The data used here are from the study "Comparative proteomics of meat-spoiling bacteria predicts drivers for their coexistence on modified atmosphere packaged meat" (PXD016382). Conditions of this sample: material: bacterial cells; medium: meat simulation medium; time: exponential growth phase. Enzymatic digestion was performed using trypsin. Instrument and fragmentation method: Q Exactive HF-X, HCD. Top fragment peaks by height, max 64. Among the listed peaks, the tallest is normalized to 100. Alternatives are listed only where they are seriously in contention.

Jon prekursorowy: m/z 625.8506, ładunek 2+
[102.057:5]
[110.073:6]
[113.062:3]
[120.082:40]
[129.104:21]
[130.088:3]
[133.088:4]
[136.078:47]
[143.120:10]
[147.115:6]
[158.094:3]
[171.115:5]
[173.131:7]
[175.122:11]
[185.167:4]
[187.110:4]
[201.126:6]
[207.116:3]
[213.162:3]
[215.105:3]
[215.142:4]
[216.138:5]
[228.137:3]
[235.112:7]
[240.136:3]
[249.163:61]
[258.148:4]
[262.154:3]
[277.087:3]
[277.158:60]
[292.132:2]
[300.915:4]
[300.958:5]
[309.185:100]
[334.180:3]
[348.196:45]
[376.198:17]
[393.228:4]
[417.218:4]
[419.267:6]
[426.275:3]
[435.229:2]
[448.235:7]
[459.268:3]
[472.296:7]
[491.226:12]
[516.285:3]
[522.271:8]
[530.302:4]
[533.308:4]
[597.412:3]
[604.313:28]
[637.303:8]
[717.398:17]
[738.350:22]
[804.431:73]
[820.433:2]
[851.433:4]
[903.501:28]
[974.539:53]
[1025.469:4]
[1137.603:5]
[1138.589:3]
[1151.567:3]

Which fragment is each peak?
175.122 is y(1) +R, 376.198 is y(3) +SN, 491.226 is y(4) +D, 604.313 is y(5) +I, 717.398 is y(6) +I, 804.431 is y(7) +S, 903.501 is y(8) +V, 974.539 is y(9) +A, 1137.603 is y(10) +Y, 277.158 is b(2) +LY, 348.196 is b(3) +A, 158.094 is y(1)-NH3, 516.285 is b(5)-H2O, 249.163 is a(2), 143.120 is internal-AV-CO, 171.115 is internal-AV, 173.131 is internal-SI-CO, 187.110 is internal-VS, 201.126 is internal-SI, 207.116 is internal-YA-CO, 235.112 is internal-YA, 240.136 is internal-AVS-H2O, 258.148 is internal-AVS, 334.180 is internal-YAV, 136.078 is Imm-Y

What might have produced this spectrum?
LYAVSIIDSNR
Assignment confidence: 99%
Lower-ranked matches: n/a